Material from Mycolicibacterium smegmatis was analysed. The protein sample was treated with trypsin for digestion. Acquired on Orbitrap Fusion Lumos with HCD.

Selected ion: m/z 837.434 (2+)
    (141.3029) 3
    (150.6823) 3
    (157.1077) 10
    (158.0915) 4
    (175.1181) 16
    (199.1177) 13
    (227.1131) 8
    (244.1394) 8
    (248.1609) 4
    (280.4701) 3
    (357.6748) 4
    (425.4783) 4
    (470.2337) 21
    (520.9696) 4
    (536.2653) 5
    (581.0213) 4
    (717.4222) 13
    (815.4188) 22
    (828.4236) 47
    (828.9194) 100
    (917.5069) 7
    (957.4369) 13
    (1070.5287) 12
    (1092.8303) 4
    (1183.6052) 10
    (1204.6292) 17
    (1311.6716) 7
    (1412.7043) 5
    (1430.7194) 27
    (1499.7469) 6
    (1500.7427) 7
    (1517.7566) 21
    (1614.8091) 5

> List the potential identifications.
{"RSPEWTAELLGATSR": "99%"}

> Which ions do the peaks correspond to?
157.1077 (y1-H2O), 158.0915 (y1-NH3), 175.1181 (y1), 227.1131 (b2-NH3), 244.1394 (b2), 470.2337 (b4), 717.4222 (y7), 828.4236 (precursor-H2O++), 828.9194 (precursor-NH3++), 917.5069 (y9), 957.4369 (b8), 1070.5287 (b9), 1183.6052 (b10), 1204.6292 (y11), 1311.6716 (b12), 1412.7043 (b13), 1430.7194 (y13), 1499.7469 (b14), 1500.7427 (y14-NH3), 1517.7566 (y14)

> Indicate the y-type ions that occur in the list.
y1, y7, y9, y11, y13 and y14.

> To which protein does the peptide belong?
tRNA pseudouridine synthase A (truA, I7FGI9), residues 245 to 259.

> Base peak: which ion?
You are looking at precursor-NH3++ at m/z 828.9194, which corresponds to the whole peptide after loss of ammonia.

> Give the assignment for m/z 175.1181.
The peak at m/z 175.1181 is assigned to y1, which represents the last residue (R), charge 1+.